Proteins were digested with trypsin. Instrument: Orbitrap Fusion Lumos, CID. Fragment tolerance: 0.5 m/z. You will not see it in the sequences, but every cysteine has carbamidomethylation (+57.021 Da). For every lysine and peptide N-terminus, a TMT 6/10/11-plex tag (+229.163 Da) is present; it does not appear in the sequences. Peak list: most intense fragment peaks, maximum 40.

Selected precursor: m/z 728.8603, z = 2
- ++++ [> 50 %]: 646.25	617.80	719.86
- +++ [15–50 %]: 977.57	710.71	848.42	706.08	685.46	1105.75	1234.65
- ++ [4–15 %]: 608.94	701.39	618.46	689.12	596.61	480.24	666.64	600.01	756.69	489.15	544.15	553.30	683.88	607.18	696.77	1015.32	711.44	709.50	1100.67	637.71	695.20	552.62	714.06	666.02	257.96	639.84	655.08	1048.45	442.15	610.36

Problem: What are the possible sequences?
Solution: VLDQYEQEGF 0.99

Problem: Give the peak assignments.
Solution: 719.86 -> precursor-H2O++ | 977.57 -> b6 | 848.42 -> b5 | 685.46 -> b4 | 1105.75 -> b7 | 1234.65 -> b8 | 480.24 -> y4 | 1015.32 -> y8

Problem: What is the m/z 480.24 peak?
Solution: At m/z 480.24 the ion is y4, which denotes the last 4 residues (QEGF), charge 1+.

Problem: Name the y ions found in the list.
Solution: y4 and y8.